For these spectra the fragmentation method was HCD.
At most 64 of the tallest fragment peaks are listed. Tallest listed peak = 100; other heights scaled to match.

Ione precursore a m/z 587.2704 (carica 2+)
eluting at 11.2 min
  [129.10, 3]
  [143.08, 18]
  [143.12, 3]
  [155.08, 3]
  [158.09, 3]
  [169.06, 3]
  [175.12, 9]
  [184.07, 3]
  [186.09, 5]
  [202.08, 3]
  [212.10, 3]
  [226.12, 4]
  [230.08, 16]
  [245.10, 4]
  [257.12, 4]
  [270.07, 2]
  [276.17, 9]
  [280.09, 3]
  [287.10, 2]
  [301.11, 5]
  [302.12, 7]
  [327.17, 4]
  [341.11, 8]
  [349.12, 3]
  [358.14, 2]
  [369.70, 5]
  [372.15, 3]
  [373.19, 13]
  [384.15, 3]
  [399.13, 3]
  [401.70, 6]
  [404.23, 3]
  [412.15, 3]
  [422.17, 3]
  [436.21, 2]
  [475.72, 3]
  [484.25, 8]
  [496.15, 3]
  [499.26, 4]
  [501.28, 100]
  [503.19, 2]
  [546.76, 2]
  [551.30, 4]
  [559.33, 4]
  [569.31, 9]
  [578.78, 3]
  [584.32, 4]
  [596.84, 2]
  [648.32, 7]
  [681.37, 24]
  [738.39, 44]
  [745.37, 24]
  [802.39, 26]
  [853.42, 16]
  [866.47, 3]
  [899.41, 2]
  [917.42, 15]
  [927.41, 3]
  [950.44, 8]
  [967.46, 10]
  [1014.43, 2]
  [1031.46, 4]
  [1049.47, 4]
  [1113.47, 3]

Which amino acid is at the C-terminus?
The residue is arginine (R).

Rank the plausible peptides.
AANDGPM[Oxidation]PQTR
Match probability: 0.99

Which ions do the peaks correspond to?
ion	m/z
y4	501.28
y7-64	738.39
y7	802.39
y6-64	681.37
y6	745.37
b2	143.08
int ND	230.08
y8-64	853.42
y8	917.42
y6^2	373.19
y9-64	967.46
y1	175.12
y2	276.17
y4-17	484.25
int GPM[Oxidation]	302.12
y5	648.32
y7^2	401.70
y7-64^2	369.70
int AND	301.11
int AN	186.09
int PM[Oxidation]	245.10
y9	1031.46
b3	257.12
int PQT	327.17
y5-64	584.32
int PQ	226.12
y3	404.23
int ND-28	202.08
b4	372.15
int NDGP	384.15
y1-17	158.09
b5-17	412.15
int GP	155.08
y8-18	899.41
int NDG	287.10
int ANDG	358.14
y9-17	1014.43

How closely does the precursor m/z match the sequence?
m/z (calc) = 587.2695; error = +1.6 ppm.

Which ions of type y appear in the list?
y1, y2, y3, y4, y5, y6, y7, y8 and y9.

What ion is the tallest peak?
Peak at m/z 501.28, assigned y4: the last 4 residues (PQTR), charge 1+.

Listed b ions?
b2, b3 and b4.